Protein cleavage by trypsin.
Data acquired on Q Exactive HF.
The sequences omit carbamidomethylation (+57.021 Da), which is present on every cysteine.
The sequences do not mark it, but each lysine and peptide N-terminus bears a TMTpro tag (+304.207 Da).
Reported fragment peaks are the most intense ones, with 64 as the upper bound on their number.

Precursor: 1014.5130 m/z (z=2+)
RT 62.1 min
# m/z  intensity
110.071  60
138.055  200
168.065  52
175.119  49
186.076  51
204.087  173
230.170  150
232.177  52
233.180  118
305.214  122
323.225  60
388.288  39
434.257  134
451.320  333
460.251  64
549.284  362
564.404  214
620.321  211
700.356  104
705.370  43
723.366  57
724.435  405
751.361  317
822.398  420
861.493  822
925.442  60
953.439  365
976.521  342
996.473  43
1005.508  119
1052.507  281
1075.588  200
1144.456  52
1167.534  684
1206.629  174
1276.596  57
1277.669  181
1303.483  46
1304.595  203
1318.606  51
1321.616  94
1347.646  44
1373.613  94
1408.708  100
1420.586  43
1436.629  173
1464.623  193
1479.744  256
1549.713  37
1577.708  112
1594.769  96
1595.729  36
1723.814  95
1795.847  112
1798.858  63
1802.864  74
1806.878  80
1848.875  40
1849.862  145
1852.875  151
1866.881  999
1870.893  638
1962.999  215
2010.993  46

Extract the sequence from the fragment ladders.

A precursor at m/z 1014.5130 with charge 2+ means a neutral mass of 2027.011 Da.

Reading from the C-terminal end, the y series starts at water plus a proton (19.018):
y1 451.320: +432.302 = K(+304.21)
y2 564.404: +113.084 = L/I
y3 724.435: +160.031 = C(+57.02)
y4 861.493: +137.058 = H
y5 976.521: +115.028 = D
y6 1075.588: +99.067 = V
y7 1206.629: +131.041 = M
y8 1277.669: +71.040 = A
y9 1408.708: +131.039 = M
y10 1479.744: +71.036 = A
y11 1594.769: +115.025 = D
Difference between MH+ and the last y ion: 433.25 = E with the terminal +304.21

In the b series, reading runs from the N-terminus and begins at a proton (1.007):
b1 434.257: +433.250 = E with the terminal +304.21
b2 549.284: +115.027 = D
b3 620.321: +71.037 = A
b4 751.361: +131.040 = M
b5 822.398: +71.037 = A
b6 953.439: +131.041 = M
b7 1052.507: +99.068 = V
b8 1167.534: +115.027 = D
b9 1304.595: +137.061 = H
b10 1464.623: +160.028 = C(+57.02)
b11 1577.708: +113.085 = L/I
What remains between the final b ion and the whole peptide (MH+, less water)? 432.30 = K(+304.21)

The peptide that matches is EDAMAMVDHCLK, with a calculated mass of 2027.014 Da. The masses do not tell L from I, so that choice is not read from the ladders.

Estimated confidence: 0.99
Peaks accounted for:
* 110.071 = imm H
* 305.214 = cleaved tag
* 434.257 = b1
* 451.320 = y1
* 549.284 = b2
* 564.404 = y2
* 620.321 = b3
* 723.366 = a4
* 724.435 = y3
* 751.361 = b4
* 822.398 = b5
* 861.493 = y4
* 925.442 = a6
* 953.439 = b6
* 976.521 = y5
* 1005.508 = precursor-H2O²⁺
* 1052.507 = b7
* 1075.588 = y6
* 1167.534 = b8
* 1206.629 = y7
* 1276.596 = a9
* 1277.669 = y8
* 1304.595 = b9
* 1408.708 = y9
* 1436.629 = a10
* 1464.623 = b10
* 1479.744 = y10
* 1549.713 = a11
* 1577.708 = b11
* 1594.769 = y11